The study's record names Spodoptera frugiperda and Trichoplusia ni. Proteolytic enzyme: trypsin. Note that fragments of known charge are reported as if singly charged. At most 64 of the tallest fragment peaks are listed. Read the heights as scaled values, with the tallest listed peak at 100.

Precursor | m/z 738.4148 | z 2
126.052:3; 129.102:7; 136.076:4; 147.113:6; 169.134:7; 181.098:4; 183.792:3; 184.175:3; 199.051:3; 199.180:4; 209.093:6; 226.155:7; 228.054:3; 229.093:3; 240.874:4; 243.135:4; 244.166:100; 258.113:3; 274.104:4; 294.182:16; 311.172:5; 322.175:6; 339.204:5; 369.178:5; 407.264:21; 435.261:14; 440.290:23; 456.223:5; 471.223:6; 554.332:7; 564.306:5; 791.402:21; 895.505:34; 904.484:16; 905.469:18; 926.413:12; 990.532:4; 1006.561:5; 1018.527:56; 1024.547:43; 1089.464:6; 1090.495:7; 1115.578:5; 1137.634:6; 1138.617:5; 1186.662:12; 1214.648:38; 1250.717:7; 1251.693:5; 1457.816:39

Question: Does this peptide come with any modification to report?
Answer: Modifications to report: none.

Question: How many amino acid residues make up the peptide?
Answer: 13 residues in total.

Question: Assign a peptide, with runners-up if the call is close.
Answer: QPLLENNINPVPK
Conf.: very strong
Not ruled out: none found

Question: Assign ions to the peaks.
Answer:
  129.102 y1-H2O
  147.113 y1
  209.093 b2-NH3
  226.155 y2-H2O
  229.093 internal NN
  243.135 internal LE
  244.166 y2
  294.182 internal PVP
  311.172 internal NPV
  322.175 b3-NH3
  339.204 b3
  435.261 b4-NH3
  440.290 y4
  456.223 internal NNIN
  471.223 internal LENN
  554.332 y5
  564.306 b5-NH3
  791.402 b7-H2O
  895.505 y8
  904.484 b8-H2O
  905.469 b8-NH3
  1018.527 b9-H2O
  1024.547 y9
  1115.578 b10-H2O
  1137.634 y10
  1214.648 b11-H2O
  1250.717 y11

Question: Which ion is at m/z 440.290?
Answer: Assignment for m/z 440.290: y4, i.e. the last 4 residues (PVPK), charge 1+.

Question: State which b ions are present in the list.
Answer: b3.